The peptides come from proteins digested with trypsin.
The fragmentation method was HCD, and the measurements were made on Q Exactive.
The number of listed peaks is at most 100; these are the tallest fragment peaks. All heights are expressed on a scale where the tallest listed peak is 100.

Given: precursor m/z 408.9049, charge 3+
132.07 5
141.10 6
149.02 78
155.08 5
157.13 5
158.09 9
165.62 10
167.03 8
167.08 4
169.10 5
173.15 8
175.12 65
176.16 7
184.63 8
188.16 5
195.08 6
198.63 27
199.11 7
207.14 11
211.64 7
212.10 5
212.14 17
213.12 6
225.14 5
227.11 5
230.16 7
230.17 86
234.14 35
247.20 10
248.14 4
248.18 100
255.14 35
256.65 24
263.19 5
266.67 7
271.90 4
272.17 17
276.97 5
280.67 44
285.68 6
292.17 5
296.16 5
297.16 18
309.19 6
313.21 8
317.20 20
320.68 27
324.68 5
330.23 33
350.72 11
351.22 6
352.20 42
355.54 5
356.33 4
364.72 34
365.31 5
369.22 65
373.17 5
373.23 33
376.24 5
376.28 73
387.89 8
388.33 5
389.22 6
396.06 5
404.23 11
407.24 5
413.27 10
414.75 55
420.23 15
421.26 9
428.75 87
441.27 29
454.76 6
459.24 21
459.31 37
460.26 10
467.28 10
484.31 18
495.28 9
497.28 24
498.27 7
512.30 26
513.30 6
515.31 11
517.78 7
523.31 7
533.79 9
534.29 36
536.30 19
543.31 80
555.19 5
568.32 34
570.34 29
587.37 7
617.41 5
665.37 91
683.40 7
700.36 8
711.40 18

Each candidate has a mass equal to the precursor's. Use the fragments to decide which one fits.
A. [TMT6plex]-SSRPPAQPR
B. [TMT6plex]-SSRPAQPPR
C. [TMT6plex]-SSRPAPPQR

Candidate B, [TMT6plex]-SSRPAQPPR.

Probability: 99%
Annotation:
- y1-NH3+, 158.09
- y1+, 175.12
- cleaved tag, 230.17
- y2-NH3+, 255.14
- y2+, 272.17
- b3++, 280.67
- internal PAQ, 297.16
- b1+, 317.20
- b4-NH3++, 320.68
- y6-NH3++, 324.68
- y3-H2O+, 351.22
- y3-NH3+, 352.20
- b5++, 364.72
- y3+, 369.22
- a2+, 376.24
- b2+, 404.23
- b6-NH3++, 420.23
- b6++, 428.75
- y8++, 454.76
- y4+, 497.28
- b3-NH3+, 543.31
- y5+, 568.32
- y6+, 665.37
- b5-NH3+, 711.40